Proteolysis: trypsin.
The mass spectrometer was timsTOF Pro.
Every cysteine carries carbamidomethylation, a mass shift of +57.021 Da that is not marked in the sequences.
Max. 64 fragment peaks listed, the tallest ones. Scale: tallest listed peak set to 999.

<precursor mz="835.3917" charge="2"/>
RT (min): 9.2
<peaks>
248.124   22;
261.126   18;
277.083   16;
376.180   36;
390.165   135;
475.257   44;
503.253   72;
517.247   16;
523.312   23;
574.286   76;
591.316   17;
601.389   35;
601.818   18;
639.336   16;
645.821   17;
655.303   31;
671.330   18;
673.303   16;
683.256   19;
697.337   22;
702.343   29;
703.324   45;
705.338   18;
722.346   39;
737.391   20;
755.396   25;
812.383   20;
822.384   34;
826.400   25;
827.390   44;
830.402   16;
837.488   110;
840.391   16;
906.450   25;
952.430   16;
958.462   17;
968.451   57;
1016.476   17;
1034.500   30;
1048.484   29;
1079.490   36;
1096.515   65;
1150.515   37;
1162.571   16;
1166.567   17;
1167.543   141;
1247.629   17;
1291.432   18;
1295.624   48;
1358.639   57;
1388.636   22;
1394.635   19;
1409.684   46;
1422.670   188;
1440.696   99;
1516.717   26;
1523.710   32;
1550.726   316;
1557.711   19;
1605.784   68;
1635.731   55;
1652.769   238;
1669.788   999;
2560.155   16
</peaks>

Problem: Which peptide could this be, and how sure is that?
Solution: LM[Oxidation]EIAQQQHAQQQT
Match confidence: firm, 99%

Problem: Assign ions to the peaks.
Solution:
1669.788,precursor
1550.726,b13
1422.670,b12
1167.543,y10
390.165,b3
574.286,b5
503.253,b4
1096.515,y9
968.451,y8
1409.684,y12
703.324,b12-NH3 2+
475.257,a4
1150.515,y10-NH3
376.180,y3
1079.490,y9-NH3
822.384,y7-H2O
702.343,b6
826.400,precursor-H2O 2+
248.124,y2
812.383,b7-H2O
261.126,b2
705.338,y12 2+
1166.567,b10
958.462,b8
840.391,y7
830.402,b7